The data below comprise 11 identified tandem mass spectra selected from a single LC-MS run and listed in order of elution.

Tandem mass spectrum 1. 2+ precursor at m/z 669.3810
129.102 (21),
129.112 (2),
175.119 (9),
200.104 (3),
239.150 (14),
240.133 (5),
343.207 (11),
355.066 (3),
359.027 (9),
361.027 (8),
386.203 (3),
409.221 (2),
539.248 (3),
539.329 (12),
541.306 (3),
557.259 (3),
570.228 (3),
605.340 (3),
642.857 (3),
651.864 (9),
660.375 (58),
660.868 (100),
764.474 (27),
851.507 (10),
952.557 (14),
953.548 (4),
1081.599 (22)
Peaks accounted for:
m/z 175.12: y(1) +R
m/z 343.21: y(3) +PA
m/z 539.33: y(5) +PV
m/z 764.47: y(7) +PK
m/z 851.51: y(8) +S
m/z 952.56: y(9) +T
m/z 1081.60: y(10) +E
m/z 541.31: y(10)^2+
m/z 605.34: y(11)^2+ +K
m/z 386.20: b(3) +QKE
m/z 239.15: b(2)-H2O
m/z 240.13: b(2)-NH3
m/z 557.26: b(5)-NH3
m/z 660.38: precursor-H2O^2+
m/z 660.87: precursor-NH3^2+
m/z 129.11: Imm-R
Possible sequences:
#1 QKETSPKPVPAR - 99%
Precursor neutral mass: 1336.747 Da
Residues whose order the peaks leave open: P6-K7, P8-V9, P10-A11

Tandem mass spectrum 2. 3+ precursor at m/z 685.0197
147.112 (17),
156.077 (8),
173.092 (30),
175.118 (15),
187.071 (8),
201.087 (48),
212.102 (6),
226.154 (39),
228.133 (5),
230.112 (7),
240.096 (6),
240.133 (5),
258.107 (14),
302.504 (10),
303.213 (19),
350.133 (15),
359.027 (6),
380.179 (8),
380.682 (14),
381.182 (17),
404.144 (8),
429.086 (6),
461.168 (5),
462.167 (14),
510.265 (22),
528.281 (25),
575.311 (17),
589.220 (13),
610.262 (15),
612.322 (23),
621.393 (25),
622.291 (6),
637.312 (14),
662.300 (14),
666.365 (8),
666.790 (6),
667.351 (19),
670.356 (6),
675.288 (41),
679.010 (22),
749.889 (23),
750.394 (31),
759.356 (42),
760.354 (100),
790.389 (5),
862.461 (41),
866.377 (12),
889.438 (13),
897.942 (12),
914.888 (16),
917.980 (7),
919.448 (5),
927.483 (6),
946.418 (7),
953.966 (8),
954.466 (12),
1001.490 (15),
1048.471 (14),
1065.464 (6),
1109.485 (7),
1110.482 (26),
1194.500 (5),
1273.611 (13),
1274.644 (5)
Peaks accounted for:
m/z 147.11: y(1) +K
m/z 790.39: y(7)
m/z 919.45: y(8) +E
m/z 1048.47: y(9) +E
m/z 1273.61: y(11) +PK
m/z 637.31: y(11)^2+
m/z 749.89: y(13)^2+ +PK
m/z 862.46: y(15)^2+ +PK
m/z 575.31: y(15)^3+
m/z 201.09: b(2) +AE
m/z 889.44: b(16)^2+
m/z 953.97: b(17)^2+ +E
m/z 917.98: y(16)-H2O^2+
m/z 173.09: a(2)
m/z 679.01: precursor-H2O^3+
m/z 750.39: y(13)^2+ isotope
m/z 954.47: b(17)^2+ isotope
Possible sequences:
#1 AEEPKPKPKEEENLSAEK - 99%
Protein match: Stress-induced-phosphoprotein 1 (100119701, A0A7M7G5E0)
Precursor neutral mass: 2052.037 Da
Residues whose order the peaks leave open: A1-E2, P4-K5, P6-K7, P8-K9, E12-A16

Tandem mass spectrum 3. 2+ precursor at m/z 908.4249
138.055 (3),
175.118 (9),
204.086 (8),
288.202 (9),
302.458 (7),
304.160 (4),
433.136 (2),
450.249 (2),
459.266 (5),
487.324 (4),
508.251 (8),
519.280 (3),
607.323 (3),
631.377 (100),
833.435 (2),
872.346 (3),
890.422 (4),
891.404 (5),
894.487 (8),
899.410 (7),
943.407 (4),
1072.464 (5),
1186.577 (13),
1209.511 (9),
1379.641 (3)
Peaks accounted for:
m/z 175.12: y(1) +R
m/z 304.16: y(2) +E
m/z 872.35: y(7)
m/z 1072.46: y(9) +SI
m/z 1209.51: y(10) +H
m/z 1379.64: y(12) +AV
m/z 508.25: b(5)
m/z 607.32: b(6) +V
m/z 899.41: precursor-H2O^2+
Possible sequences:
#1 GHEIAVHSISHNDDER - 90%
Protein match: Chitin-binding type-2 domain-containing protein (100120933, A0A7M7QHH9)
Precursor neutral mass: 1814.835 Da
Residues whose order the peaks leave open: G1-I4, S8-I9, S10-D14

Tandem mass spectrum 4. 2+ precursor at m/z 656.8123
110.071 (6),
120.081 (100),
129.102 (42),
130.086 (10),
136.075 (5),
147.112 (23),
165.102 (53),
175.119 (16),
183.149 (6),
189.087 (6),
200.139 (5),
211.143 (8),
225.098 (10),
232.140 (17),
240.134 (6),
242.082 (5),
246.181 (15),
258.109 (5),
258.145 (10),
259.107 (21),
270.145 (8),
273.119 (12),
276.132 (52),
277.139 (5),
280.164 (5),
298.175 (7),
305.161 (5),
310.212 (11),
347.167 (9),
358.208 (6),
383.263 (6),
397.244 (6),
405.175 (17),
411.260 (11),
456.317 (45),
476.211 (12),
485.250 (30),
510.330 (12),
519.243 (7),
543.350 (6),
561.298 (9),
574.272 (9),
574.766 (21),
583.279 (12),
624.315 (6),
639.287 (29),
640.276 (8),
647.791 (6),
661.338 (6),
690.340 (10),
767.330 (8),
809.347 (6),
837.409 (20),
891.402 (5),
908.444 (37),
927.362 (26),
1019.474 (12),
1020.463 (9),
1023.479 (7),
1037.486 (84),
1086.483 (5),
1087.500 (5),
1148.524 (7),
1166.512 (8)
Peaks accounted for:
m/z 147.11: y(1) +K
m/z 561.30: y(4) +REE
m/z 690.34: y(5) +E
m/z 837.41: y(6) +F
m/z 583.28: y(9)^2+ +QEA
m/z 276.13: b(2) +FQ
m/z 405.18: b(3) +E
m/z 476.21: b(4) +A
m/z 1037.49: b(8)
m/z 519.24: b(8)^2+
m/z 1166.51: b(9) +E
m/z 129.10: y(1)-H2O
m/z 130.09: y(1)-NH3
m/z 258.15: y(2)-H2O
m/z 1020.46: y(8)-NH3
m/z 1148.52: y(9)-NH3
m/z 574.27: y(9)-H2O^2+
m/z 574.77: y(9)-NH3^2+
m/z 259.11: b(2)-NH3
m/z 891.40: b(7)-NH3
m/z 1019.47: b(8)-H2O
m/z 258.11: QE internal
m/z 120.08: Imm-F
Possible sequences:
#1 FQEAFEREEK - 99%
Precursor neutral mass: 1311.610 Da
Residues whose order the peaks leave open: R7-E8

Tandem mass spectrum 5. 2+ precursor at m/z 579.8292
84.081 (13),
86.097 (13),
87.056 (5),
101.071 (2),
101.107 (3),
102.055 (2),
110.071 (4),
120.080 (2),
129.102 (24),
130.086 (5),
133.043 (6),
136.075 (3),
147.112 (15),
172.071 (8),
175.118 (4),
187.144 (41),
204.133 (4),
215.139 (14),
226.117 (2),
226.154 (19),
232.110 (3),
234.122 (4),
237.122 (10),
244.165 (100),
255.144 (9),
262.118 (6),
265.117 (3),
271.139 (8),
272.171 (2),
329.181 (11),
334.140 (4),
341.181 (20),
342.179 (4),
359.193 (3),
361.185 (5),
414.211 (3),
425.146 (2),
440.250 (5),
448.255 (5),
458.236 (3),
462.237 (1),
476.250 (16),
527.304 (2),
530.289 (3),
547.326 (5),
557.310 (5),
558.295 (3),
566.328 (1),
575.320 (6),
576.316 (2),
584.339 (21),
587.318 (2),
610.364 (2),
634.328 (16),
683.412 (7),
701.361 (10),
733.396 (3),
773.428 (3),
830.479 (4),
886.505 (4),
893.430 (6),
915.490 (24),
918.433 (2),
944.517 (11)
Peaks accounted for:
m/z 147.11: y(1) +K
m/z 244.17: y(2) +P
m/z 359.19: y(3) +D
m/z 584.34: y(5) +PK
m/z 683.41: y(6) +V
m/z 830.48: y(7) +F
m/z 944.52: y(8) +N
m/z 215.14: b(2) +TL
m/z 329.18: b(3) +N
m/z 476.25: b(4) +F
m/z 575.32: b(5) +V
m/z 915.49: b(8) +PKD
m/z 129.10: y(1)-H2O
m/z 130.09: y(1)-NH3
m/z 226.15: y(2)-H2O
m/z 341.18: y(3)-H2O
m/z 566.33: y(5)-H2O
m/z 458.24: b(4)-H2O
m/z 557.31: b(5)-H2O
m/z 558.30: b(5)-NH3
m/z 187.14: a(2)
m/z 448.26: a(4)
m/z 547.33: a(5)
m/z 234.12: NF-CO internal
m/z 262.12: NF internal
m/z 361.19: NFV internal
m/z 440.25: VPKD internal
m/z 84.08: Imm-K-NH3
m/z 86.10: Imm-L/I
m/z 87.06: Imm-N
m/z 101.11: Imm-K
m/z 120.08: Imm-F
Possible sequences:
#1 TLNFVPKDPK - 99%
Protein match: Glutamine synthetase (A0A7M7T9S9)
Precursor neutral mass: 1157.644 Da
Residues whose order the peaks leave open: T1-L2, P6-K7

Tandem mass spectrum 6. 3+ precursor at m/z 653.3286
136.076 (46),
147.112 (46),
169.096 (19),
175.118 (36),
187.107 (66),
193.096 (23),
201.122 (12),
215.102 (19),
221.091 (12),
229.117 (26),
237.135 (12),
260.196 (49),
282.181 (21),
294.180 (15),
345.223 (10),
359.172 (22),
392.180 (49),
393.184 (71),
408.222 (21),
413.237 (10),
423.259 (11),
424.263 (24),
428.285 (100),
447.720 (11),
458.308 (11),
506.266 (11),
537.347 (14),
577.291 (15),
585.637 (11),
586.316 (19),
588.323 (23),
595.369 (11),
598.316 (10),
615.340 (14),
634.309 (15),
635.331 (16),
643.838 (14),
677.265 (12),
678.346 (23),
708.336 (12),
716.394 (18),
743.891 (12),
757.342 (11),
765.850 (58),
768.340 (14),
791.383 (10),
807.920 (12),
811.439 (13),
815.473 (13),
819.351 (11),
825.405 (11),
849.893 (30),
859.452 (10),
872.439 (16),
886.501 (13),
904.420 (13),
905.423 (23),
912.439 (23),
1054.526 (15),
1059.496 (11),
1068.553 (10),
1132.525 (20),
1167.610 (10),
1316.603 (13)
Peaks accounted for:
m/z 147.11: y(1) +K
m/z 260.20: y(2) +I
m/z 428.29: y(4) +PA
m/z 598.32: y(10)^2+
m/z 743.89: y(12)^2+ +YK
m/z 807.92: y(13)^2+ +Q
m/z 872.44: y(14)^2+ +E
m/z 215.10: b(2) +DV
m/z 708.34: b(11)^2+
m/z 765.85: b(12)^2+ +D
m/z 849.89: b(14)^2+ +PA
m/z 757.34: b(12)-NH3^2+
m/z 187.11: a(2)
m/z 282.18: PAI internal
m/z 136.08: Imm-Y
Possible sequences:
#1 DVEQYKHFRPDDPAIK - 99%
Precursor neutral mass: 1956.964 Da
Residues whose order the peaks leave open: D1-V2, Y5-K6, H7-D11, P13-A14
Probably mixed in: SDHAEHLLNESEHIAVR, charge 3, m/z 652.99; its peaks: y(1) 175.12, y(3) 345.22, y(4) 458.31, y(5) 595.37, b(6) 677.27, y(7) 811.44, y(9) 1054.53, y(10) 1167.61

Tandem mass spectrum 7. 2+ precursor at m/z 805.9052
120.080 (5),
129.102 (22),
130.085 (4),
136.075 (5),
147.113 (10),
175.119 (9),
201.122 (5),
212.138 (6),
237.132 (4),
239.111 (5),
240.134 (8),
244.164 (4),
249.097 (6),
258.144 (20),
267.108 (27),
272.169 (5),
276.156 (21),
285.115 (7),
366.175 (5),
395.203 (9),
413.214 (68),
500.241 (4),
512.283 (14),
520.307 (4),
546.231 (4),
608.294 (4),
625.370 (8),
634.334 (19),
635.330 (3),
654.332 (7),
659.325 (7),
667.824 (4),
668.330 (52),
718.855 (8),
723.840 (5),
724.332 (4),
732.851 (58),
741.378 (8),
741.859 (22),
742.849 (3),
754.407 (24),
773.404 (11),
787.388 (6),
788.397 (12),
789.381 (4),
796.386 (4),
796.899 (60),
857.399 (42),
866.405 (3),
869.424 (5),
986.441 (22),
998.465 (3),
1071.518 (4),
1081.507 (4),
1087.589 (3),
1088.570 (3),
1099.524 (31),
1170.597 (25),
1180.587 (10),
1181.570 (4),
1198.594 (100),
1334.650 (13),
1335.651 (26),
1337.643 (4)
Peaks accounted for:
m/z 147.11: y(1) +K
m/z 276.16: y(2) +E
m/z 413.21: y(3) +H
m/z 512.28: y(4) +V
m/z 625.37: y(5) +L
m/z 754.41: y(6) +E
m/z 634.33: y(10)^2+
m/z 741.38: y(12)^2+ +VD
m/z 500.24: b(4)
m/z 857.40: b(7) +LED
m/z 986.44: b(8) +E
m/z 1099.52: b(9) +L
m/z 1198.59: b(10) +V
m/z 1335.65: b(11) +H
m/z 668.33: b(11)^2+
m/z 732.85: b(12)^2+ +E
m/z 129.10: y(1)-H2O
m/z 130.09: y(1)-NH3
m/z 258.14: y(2)-H2O
m/z 395.20: y(3)-H2O
m/z 1081.51: b(9)-H2O
m/z 1180.59: b(10)-H2O
m/z 1181.57: b(10)-NH3
m/z 659.33: b(11)-H2O^2+
m/z 723.84: b(12)-H2O^2+
m/z 724.33: b(12)-NH3^2+
m/z 201.12: a(2)
m/z 1170.60: a(10)
m/z 796.90: precursor-H2O^2+
m/z 237.13: VH internal
m/z 239.11: HE-CO internal
m/z 249.10: HE-H2O internal
m/z 267.11: HE internal
m/z 366.18: VHE internal
Possible sequences:
#1 EVDRLEDELVHEK - 99%
Precursor neutral mass: 1609.796 Da
Residues whose order the peaks leave open: V2-D3, L5-D7

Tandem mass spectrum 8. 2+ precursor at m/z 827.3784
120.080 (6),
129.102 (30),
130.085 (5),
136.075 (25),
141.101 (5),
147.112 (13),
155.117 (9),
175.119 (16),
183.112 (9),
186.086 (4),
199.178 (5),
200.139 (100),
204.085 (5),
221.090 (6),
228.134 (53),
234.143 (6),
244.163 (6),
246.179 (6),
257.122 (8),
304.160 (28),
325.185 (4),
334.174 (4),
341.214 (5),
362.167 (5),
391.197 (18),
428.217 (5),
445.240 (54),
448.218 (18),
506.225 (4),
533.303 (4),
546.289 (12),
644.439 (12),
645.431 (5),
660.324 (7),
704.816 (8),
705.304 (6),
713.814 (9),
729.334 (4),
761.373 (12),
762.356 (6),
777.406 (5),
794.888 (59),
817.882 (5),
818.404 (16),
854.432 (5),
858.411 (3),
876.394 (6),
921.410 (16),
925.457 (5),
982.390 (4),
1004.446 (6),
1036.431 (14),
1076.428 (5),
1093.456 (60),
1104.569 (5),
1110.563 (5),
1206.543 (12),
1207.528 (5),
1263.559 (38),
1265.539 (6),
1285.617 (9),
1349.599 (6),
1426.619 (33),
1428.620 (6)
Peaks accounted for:
m/z 147.11: y(1) +K
m/z 234.14: y(2) +S
m/z 445.24: y(4) +PN
m/z 546.29: y(5) +T
m/z 660.32: y(6) +N
m/z 761.37: y(7) +T
m/z 921.41: y(8) +C[Carbamidomethyl]
m/z 1036.43: y(9) +D
m/z 1093.46: y(10) +G
m/z 1206.54: y(11) +L
m/z 1263.56: y(12) +G
m/z 1426.62: y(13) +Y
m/z 713.81: y(13)^2+
m/z 228.13: b(2) +NI
m/z 391.20: b(3) +Y
m/z 448.22: b(4) +G
m/z 129.10: y(1)-H2O
m/z 130.09: y(1)-NH3
m/z 428.22: y(4)-NH3
m/z 1076.43: y(10)-NH3
m/z 704.82: y(13)-H2O^2+
m/z 705.30: y(13)-NH3^2+
m/z 200.14: a(2)
m/z 221.09: YG internal
m/z 334.17: IYG internal
m/z 136.08: Imm-Y
Possible sequences:
#1 NIYGLGDC[Carbamidomethyl]TNTPNSK - 99%
Protein match: Sulfide:quinone oxidoreductase, mitochondrial (A0A7M7G480)
Precursor neutral mass: 1652.742 Da
Residues whose order the peaks leave open: N1-I2, P12-N13

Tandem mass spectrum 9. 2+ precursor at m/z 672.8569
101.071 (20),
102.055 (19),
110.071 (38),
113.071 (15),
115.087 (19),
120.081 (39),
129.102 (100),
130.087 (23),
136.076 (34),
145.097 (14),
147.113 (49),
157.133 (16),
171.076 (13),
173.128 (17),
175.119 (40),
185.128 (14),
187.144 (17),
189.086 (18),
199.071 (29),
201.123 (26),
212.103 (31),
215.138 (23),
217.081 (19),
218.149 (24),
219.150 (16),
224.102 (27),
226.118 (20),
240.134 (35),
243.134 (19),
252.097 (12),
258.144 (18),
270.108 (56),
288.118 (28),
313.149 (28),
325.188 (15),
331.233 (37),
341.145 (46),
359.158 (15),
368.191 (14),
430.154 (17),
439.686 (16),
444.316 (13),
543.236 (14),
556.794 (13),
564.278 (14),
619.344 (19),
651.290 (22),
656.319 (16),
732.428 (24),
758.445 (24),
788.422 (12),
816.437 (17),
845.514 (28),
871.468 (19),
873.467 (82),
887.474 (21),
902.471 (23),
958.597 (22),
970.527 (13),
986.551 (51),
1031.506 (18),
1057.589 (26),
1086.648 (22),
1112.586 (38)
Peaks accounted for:
m/z 147.11: y(1) +K
m/z 218.15: y(2) +A
m/z 331.23: y(3) +L
m/z 444.32: y(4) +I
m/z 758.45: y(7) +ENA
m/z 873.47: y(8) +D
m/z 986.55: y(9) +L
m/z 1057.59: y(10) +A
m/z 217.08: b(2) +ES
m/z 288.12: b(3) +A
m/z 359.16: b(4) +A
m/z 129.10: y(1)-H2O
m/z 130.09: y(1)-NH3
m/z 201.12: y(2)-NH3
m/z 199.07: b(2)-H2O
m/z 270.11: b(3)-H2O
m/z 341.15: b(4)-H2O
m/z 102.06: a(1)
m/z 189.09: a(2)
m/z 430.15: DENA internal
Possible sequences:
#1 ESAALDENAILAK - 99%
Protein match: Protein unzipped (A0A7M7QVR6)
Precursor neutral mass: 1343.699 Da
Residues whose order the peaks leave open: E1-S2, E7-A9

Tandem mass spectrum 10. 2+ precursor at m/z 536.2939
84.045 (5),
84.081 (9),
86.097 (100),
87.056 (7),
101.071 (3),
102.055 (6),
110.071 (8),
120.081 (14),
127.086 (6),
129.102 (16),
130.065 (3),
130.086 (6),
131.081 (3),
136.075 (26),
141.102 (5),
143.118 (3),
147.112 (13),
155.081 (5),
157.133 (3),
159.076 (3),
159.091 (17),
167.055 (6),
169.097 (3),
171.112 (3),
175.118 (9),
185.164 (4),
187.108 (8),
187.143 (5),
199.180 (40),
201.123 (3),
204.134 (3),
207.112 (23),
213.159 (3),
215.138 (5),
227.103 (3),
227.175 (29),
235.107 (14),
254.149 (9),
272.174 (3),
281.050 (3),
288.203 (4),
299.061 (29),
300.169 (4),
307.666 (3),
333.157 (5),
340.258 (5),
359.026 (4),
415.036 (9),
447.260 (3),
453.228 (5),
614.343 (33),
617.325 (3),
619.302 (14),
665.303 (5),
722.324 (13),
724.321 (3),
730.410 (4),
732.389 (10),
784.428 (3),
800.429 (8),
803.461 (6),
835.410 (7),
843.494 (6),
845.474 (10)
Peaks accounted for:
m/z 147.11: y(1) +K
m/z 614.34: y(5)
m/z 800.43: y(6) +W
m/z 159.08: b(2) +GT
m/z 129.10: y(1)-H2O
m/z 130.09: y(1)-NH3
m/z 254.15: b(3)-H2O
m/z 131.08: a(2)
m/z 84.05: Imm-E-H2O
m/z 84.08: Imm-K-NH3
m/z 86.10: Imm-L/I
m/z 101.07: Imm-Q
m/z 102.06: Imm-E
m/z 159.09: Imm-W
Possible sequences:
#1 GTLWPELQK - 99%
Protein match: Elongator complex protein 2 (A0A7M7IT67)
Precursor neutral mass: 1070.573 Da
Residues whose order the peaks leave open: G1-T2, P5-Q8

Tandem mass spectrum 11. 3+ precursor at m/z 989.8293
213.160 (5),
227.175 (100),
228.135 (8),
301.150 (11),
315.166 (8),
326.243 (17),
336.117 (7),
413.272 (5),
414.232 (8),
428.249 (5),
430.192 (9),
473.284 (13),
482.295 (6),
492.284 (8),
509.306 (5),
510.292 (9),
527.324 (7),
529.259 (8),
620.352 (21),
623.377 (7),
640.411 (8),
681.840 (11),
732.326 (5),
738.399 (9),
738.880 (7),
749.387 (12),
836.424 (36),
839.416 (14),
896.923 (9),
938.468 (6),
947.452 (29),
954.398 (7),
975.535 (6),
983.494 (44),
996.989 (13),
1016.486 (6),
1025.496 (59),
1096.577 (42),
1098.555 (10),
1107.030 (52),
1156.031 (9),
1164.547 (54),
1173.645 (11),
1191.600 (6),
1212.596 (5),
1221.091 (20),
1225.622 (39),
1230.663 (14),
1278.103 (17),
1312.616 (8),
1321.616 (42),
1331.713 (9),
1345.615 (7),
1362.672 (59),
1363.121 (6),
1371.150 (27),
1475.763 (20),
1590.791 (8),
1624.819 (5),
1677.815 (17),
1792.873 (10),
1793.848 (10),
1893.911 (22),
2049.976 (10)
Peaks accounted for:
m/z 473.28: y(4)
m/z 620.35: y(5) +F
m/z 749.39: y(6) +E
m/z 836.42: y(7) +S
m/z 983.49: y(8) +F
m/z 1096.58: y(9) +L
m/z 1225.62: y(10) +E
m/z 1362.67: y(11) +H
m/z 681.84: y(11)^2+
m/z 1475.76: y(12) +I
m/z 738.40: y(12)^2+
m/z 1590.79: y(13) +D
m/z 1677.82: y(14) +S
m/z 839.42: y(14)^2+
m/z 1792.87: y(15) +D
m/z 896.92: y(15)^2+
m/z 1893.91: y(16) +T
m/z 947.45: y(16)^2+
m/z 996.99: y(17)^2+ +V
m/z 2049.98: y(18) +G
m/z 1025.50: y(18)^2+
m/z 1107.03: y(19)^2+ +Y
m/z 1164.55: y(20)^2+ +D
m/z 1221.09: y(21)^2+ +L
m/z 1278.10: y(22)^2+ +N
m/z 1321.62: y(23)^2+ +S
m/z 1371.15: y(24)^2+ +V
m/z 227.18: b(2) +LI
m/z 326.24: b(3) +V
m/z 413.27: b(4) +S
m/z 527.32: b(5) +N
m/z 640.41: b(6) +L
m/z 1016.49: y(18)-H2O^2+
m/z 1156.03: y(20)-NH3^2+
m/z 1312.62: y(23)-H2O^2+
m/z 509.31: b(5)-H2O
m/z 510.29: b(5)-NH3
m/z 623.38: b(6)-NH3
m/z 213.16: IV internal
m/z 228.14: NL internal
m/z 301.15: VSN internal
m/z 315.17: SNL internal
m/z 336.12: DYG internal
m/z 414.23: IVSN internal
m/z 430.19: SNLD internal
Possible sequences:
#1 LIVSNLDYGVTDSDIHELFSEFGQLR - 99%
Protein match: RRM domain-containing protein (A0A7M7QMZ4)
Precursor neutral mass: 2966.466 Da
Residues whose order the peaks leave open: G23-R26

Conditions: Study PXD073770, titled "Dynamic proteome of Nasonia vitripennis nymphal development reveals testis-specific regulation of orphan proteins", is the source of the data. The sample material stems from Nasonia vitripennis. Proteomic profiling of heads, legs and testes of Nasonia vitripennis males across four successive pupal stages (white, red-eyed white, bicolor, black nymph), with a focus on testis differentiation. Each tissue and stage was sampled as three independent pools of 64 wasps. Enzyme used for proteolysis: trypsin. Data acquired on Q Exactive HF.